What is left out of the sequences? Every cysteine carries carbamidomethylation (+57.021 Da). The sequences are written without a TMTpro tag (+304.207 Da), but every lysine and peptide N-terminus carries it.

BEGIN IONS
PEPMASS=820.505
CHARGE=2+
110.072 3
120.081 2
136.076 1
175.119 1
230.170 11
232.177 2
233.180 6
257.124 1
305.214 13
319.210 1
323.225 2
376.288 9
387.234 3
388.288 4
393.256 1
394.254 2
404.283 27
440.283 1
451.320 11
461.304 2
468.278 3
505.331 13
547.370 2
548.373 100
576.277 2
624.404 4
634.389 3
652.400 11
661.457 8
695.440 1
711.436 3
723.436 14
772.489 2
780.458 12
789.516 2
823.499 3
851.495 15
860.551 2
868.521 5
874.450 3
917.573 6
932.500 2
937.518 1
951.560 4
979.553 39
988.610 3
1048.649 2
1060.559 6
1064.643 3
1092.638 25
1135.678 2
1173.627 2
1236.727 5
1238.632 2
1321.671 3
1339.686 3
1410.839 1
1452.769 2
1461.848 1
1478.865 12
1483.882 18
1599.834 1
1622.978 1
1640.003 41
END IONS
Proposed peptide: VTFAGAQIPK
How sure: 0.99
Chemical formula: C64[13C]14H128N14[15N]4O19 | Share of listed intensity explained: 77% | Taxon: Python bivittatus | Order not shown by the fragments: none
Peak assignments:
m/z 451.320: y1
m/z 548.373: y2
m/z 661.457: y3
m/z 789.516: y4
m/z 860.551: y5
m/z 917.573: y6
m/z 988.610: y7
m/z 1135.678: y8
m/z 1236.727: y9
m/z 404.283: b1
m/z 505.331: b2
m/z 652.400: b3
m/z 723.436: b4
m/z 780.458: b5
m/z 851.495: b6
m/z 979.553: b7
m/z 1092.638: b8
m/z 772.489: y4-NH3
m/z 634.389: b3-H2O
m/z 376.288: a1
m/z 624.404: a3
m/z 695.440: a4
m/z 823.499: a6
m/z 951.560: a7
m/z 1064.643: a8
m/z 1640.003: precursor
m/z 257.124: int. GAQ
m/z 120.081: imm. F
m/z 305.214: intact tag

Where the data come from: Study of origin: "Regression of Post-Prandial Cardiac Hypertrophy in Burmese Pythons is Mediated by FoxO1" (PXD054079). Source species: Python bivittatus. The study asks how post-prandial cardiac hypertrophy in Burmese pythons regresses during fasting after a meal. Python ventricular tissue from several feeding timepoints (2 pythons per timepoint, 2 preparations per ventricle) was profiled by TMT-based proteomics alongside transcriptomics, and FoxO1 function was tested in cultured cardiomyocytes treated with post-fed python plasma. Recorded for this sample: material: heart ventricle tissue; mixed: pooled feeding timepoints (TMT multiplex). Digested with trypsin. Acquired on Q Exactive HF-X. Charge deconvolution was applied to those fragments whose charge was readable.